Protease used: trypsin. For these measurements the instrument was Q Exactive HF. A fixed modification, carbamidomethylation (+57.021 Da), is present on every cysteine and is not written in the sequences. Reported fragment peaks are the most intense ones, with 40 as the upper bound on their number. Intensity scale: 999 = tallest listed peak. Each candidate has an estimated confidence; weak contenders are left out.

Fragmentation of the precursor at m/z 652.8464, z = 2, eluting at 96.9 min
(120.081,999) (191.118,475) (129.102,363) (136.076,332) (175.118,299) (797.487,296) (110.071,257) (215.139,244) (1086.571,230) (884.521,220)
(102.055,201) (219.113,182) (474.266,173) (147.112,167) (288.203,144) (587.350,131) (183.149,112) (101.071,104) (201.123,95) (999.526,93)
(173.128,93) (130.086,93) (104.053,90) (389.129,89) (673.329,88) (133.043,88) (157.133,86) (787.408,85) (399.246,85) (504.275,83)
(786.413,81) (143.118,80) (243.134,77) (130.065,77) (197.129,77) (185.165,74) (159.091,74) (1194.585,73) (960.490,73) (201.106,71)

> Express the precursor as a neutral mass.
1303.678 Da [(m/z − 1.00728) × 2].

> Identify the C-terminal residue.
R = arginine.

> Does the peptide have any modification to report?
None to report.

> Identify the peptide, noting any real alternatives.
AFSDSPIIGEIR (firm, 99%)

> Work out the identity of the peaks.
120.08: imm F, 191.12: a2, 175.12: y1, 797.49: y7, 215.14: EI-28 internal, 1086.57: y10, 884.52: y8, 102.06: imm E, 219.11: b2, 474.27: y4, 288.20: y2, 587.35: y5, 399.25: y7^2+, 243.13: EI internal

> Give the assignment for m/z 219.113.
m/z 219.113: b2, the first 2 residues (AF), charge 1+.

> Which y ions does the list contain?
y1, y2, y4, y5, y7, y8 and y10.

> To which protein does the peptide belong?
Uncharacterized protein (LOC100815181, A0A0R0HEI5), residues 432 to 443; it is shared, with other genes numbering 1.

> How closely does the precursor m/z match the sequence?
Theory gives m/z 652.8459; the error is then +0.8 ppm.